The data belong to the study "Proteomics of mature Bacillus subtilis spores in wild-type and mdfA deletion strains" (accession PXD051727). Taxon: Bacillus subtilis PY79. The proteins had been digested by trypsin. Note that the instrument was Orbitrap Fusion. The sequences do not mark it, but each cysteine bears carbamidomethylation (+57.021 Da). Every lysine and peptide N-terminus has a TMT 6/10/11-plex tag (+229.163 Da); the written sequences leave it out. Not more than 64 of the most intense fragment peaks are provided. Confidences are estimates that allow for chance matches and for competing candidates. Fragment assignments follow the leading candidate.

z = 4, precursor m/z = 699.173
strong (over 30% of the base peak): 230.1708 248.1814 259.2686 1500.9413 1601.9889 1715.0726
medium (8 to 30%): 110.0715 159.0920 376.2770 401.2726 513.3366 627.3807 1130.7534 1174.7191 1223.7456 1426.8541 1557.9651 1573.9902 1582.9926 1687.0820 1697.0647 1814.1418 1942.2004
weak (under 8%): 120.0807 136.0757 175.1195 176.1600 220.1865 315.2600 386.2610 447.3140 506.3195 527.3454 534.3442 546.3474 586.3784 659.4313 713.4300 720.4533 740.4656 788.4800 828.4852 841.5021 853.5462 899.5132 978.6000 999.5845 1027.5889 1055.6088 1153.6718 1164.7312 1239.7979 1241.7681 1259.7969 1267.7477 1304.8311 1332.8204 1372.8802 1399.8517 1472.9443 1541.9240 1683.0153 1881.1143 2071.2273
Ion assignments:
y1 +K 376.2770
b4 1130.7534
b5 +E 1259.7969
b6 +L 1372.8802
b7 +Q 1500.9413
b8 +T 1601.9889
b9 +I 1715.0726
b10 +V 1814.1418
b11 +Q 1942.2004
b12 +E 2071.2273
y3-CH4SO 546.3474
y4-CH4SO 659.4313
b9-H2O 1697.0647
a7 1472.9443
a8 1573.9902
a9 1687.0820
cleaved tag 230.1708
ID: AKKDELQTIVQELSM(ox)K [90%]
Mods: oxidation on M15
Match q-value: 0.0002
From protein: Chaperone protein DnaK (dnaK, P17820)
Location: 556-571
Organism: Bacillus subtilis
Observed mass: 2792.663 Da
Residues the ladder does not order: A1-D4, L13-M15